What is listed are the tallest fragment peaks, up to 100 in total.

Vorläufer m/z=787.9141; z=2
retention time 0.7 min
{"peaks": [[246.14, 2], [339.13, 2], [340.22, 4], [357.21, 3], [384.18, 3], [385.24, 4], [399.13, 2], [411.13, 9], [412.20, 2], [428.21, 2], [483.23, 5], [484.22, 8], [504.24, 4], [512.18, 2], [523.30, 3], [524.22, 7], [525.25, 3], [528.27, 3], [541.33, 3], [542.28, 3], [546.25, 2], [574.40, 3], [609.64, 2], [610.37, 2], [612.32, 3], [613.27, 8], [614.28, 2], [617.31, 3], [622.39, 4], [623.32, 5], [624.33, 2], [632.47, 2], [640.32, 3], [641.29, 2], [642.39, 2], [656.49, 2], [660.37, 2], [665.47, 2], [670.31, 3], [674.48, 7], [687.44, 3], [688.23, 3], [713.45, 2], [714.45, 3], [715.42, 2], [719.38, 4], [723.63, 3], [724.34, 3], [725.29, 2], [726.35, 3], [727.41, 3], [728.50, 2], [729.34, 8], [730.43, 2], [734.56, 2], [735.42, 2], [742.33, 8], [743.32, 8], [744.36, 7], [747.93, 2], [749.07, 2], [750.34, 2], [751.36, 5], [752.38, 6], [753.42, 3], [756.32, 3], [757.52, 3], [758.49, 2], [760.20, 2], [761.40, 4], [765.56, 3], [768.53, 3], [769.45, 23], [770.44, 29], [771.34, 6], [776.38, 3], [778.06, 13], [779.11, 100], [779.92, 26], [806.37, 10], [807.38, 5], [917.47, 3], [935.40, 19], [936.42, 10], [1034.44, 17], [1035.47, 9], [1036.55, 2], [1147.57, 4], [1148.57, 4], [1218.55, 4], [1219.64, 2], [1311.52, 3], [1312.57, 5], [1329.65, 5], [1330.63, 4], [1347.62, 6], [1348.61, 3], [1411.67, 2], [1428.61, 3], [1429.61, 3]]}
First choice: QVEALVESSKEEVK
Estimated probability: 99%
Alternatives: -
Mods: none
Calculated monoisotopic mass: 1573.8199 Da
Precursor mass error: -4.0 ppm
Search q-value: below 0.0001
Identified fragments: 246.14 y2, 504.24 y4, 719.38 y6, 806.37 y7, 935.40 y8, 1034.44 y9, 1147.57 y10, 1218.55 y11, 1347.62 y12, 428.21 b4, 541.33 b5, 640.32 b6, 769.45 b7, 917.47 y8-H2O, 339.13 b3-H2O, 411.13 b4-NH3, 523.30 b5-H2O, 524.22 b5-NH3, 622.39 b6-H2O, 623.32 b6-NH3, 751.36 b7-H2O, 752.38 b7-NH3, 1311.52 b12-H2O, 1312.57 b12-NH3, 1411.67 b13-NH3, 612.32 a6, 779.11 parent-H2O^2+, 412.20 b4-NH3 iso1, 525.25 b5-NH3 iso1, 624.33 b6-NH3 iso1, 753.42 b7-NH3 iso1, 807.38 y7 iso1, 936.42 y8 iso1, 1035.47 y9 iso1, 1148.57 y10 iso1, 1219.64 y11 iso1, 1348.61 y12 iso1

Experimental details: The enzyme used for digestion was trypsin. The spectra were recorded on LTQ Orbitrap Velos. Expect fragment mass errors of up to 0.5 m/z.